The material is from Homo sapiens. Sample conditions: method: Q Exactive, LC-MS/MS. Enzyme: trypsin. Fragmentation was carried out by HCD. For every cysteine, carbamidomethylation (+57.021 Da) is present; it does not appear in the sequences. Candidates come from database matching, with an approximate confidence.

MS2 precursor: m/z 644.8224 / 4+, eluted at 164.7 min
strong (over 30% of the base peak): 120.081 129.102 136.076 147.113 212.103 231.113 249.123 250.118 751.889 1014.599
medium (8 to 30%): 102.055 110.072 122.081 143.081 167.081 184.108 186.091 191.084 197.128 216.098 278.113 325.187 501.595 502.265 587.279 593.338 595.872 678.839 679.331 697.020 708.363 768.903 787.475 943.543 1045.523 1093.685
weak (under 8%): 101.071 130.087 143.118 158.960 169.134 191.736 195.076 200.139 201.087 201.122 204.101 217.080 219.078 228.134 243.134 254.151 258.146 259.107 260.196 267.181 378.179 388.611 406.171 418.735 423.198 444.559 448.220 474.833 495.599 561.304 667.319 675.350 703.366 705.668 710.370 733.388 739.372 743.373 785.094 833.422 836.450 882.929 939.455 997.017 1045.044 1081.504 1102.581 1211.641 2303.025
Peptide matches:
* EFPNPNIFDPGHFLDKN[Deamidated]GNFKK 90%
Mods: deamidation on N17
Molecular formula: C120H170N30O34
Error: +4.2 ppm
Protein: Cytochrome P450 2C8 (CYP2C8, P10632)
Taxon: Homo sapiens
What each peak is: y1+ = 147.113 | y5+ = 593.338 | y6+ = 708.363 | y7+ = 836.450 | y7++ = 418.735 | y10+ = 1211.641 | y12++ = 703.366 | y13++ = 751.889 | y13+++ = 501.595 | y15++ = 882.929 | y18++ = 1045.044 | y18+++ = 697.020 | y1-H2O+ = 129.102 | y1-NH3+ = 130.087 | y13-NH3++ = 743.373 | b2-H2O+ = 259.107 | a1+ = 102.055 | a2+ = 249.123 | internal PNI = 325.187 | internal PNPN = 423.198 | internal PNIFD = 587.279 | internal PGHFLD = 667.319 | imm(H) = 110.072 | imm(F) = 120.081